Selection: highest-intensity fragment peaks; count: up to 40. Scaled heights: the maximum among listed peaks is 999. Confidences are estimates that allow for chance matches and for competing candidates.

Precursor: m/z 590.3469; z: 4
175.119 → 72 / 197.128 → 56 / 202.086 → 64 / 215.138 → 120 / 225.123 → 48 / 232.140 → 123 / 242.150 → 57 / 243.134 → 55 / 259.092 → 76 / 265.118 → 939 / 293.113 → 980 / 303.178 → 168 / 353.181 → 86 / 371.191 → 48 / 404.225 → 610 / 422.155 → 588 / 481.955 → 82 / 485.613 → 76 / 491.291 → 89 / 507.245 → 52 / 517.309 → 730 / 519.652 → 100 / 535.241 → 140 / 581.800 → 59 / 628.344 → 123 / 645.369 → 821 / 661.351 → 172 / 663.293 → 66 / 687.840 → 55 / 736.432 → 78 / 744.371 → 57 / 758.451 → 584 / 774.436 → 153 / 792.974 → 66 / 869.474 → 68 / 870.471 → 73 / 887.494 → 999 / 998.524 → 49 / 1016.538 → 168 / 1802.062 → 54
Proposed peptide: RVIHRDIKPENLLLGSAGELK
Assignment confidence: 0.60
Other candidates: another sequence or form - 0.40
Precursor neutral mass: 2357.358 Da
Peak labels:
  661.351 y7
  774.436 y8
  736.432 b12²⁺
  491.291 b12³⁺
  792.974 b13²⁺
Looks chimeric with: YEELQITAGR (2+, m/z 590.30): y1 175.119, y2 232.140, b2 293.113, y3 303.178, y4 404.225, b3 422.155, y5 517.309, b4 535.241, y6 645.369, y7 758.451, y8 887.494, y9 1016.538

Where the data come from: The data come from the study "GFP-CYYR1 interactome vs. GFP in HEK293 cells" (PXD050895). Sample source (organism): Homo sapiens. Conditions of this sample: strain: HEK293; material: cell lysate; extract: GFP-Trap affinity pull-down. Enzyme used for proteolysis: trypsin. The peptide ions were fragmented by HCD; the mass spectrometer was Q Exactive HF-X.